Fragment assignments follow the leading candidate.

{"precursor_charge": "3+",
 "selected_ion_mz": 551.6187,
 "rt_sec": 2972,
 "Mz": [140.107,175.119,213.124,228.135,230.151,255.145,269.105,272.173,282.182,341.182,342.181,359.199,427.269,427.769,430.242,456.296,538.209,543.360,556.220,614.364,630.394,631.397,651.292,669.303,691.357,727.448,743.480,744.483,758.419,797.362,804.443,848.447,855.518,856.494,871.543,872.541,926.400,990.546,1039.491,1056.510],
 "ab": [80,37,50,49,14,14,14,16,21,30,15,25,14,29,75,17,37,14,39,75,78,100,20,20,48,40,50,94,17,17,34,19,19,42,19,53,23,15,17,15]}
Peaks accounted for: 614.36 y5, 430.24 y4, 856.49 y7, 727.45 y6, 556.22 b5, 175.12 y1, 538.21 b5-H2O, 926.40 b8, 669.30 b6, 651.29 b6-H2O, 797.36 b7, 1039.49 b9, 272.17 y2, 342.18 y3-NH3, 269.11 b2, 255.15 y2-NH3
Best match: HMEASLQELK(prop)ASPR (90%)
PTMs: propionylation on K10; Formula: C70H117N21O23S; Calculated mass: 1651.8352 Da; Matched intensity: 36%; Cleavages seen: 9 of 13; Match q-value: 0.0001; Taxon: Homo sapiens; Stretches of unproven order: H1-M2, E3-S5, A11-S12

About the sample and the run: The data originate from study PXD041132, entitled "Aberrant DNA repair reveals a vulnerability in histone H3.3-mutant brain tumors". The material is from Homo sapiens. Total extracts run on SDS-PAGE; histone and SNAP-H3.3 bands excised, propionylated, trypsin digested, C8 StageTip cleaned; C18 nanoLC 50-min gradient, Q Exactive HF DDA top10. Experimental condition: strain: U2OS; material: cells (histone gel bands from total extract). Proteins were cut into peptides with trypsin. Measured on Q Exactive HF (HCD).